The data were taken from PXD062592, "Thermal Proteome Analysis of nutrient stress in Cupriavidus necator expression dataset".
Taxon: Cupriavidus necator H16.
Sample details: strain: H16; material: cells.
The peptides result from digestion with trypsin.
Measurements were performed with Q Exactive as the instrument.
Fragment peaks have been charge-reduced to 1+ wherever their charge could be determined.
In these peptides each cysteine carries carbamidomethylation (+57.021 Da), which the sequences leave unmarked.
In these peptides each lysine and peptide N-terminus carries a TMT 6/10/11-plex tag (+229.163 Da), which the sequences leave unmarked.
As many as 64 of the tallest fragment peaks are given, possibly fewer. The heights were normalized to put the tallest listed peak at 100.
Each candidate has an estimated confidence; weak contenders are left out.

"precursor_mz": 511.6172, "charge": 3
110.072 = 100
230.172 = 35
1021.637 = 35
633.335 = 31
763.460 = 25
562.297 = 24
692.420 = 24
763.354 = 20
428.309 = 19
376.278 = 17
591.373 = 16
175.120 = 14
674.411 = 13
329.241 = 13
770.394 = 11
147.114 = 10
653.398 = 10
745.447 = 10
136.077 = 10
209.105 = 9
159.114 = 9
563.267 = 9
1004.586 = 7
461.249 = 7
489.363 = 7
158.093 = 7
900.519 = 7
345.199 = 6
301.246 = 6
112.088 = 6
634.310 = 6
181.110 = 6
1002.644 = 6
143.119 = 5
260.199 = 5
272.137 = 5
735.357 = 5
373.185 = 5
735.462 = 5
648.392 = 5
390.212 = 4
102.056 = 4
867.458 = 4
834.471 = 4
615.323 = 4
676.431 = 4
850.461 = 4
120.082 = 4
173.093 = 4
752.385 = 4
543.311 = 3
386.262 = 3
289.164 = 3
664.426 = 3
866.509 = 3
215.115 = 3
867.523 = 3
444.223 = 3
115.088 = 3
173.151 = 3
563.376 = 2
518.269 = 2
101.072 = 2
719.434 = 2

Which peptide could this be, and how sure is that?
VVYTAHATATGGR
Match probability: 99%
Other possibilities: n/a

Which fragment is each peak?
m/z 110.072: immonium H
m/z 230.172: intact tag
m/z 633.335: y7
m/z 763.460: b5
m/z 562.297: y6
m/z 692.420: b4
m/z 428.309: b2
m/z 591.373: b3
m/z 175.120: y1
m/z 674.411: b4-H2O
m/z 329.241: b1
m/z 770.394: y8
m/z 745.447: b5-H2O
m/z 136.077: immonium Y
m/z 209.105: int. AH
m/z 461.249: y5
m/z 158.093: y1-NH3
m/z 900.519: b6
m/z 301.246: a1
m/z 112.088: immonium R-NH3
m/z 181.110: int. AH-CO
m/z 272.137: y3-NH3
m/z 373.185: y4-NH3
m/z 735.462: a5
m/z 390.212: y4
m/z 615.323: y7-H2O
m/z 173.093: int. TA
m/z 752.385: y8-H2O
m/z 289.164: y3
m/z 664.426: a4
m/z 215.115: y2-NH3
m/z 444.223: y5-NH3
m/z 563.376: a3

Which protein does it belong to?
Organic hydroperoxide resistance protein (ohr, Q0K4W6), residues 6 to 18.

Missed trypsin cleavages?
No missed cleavages.

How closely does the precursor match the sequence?
Computed m/z 511.6176, giving -0.8 ppm error.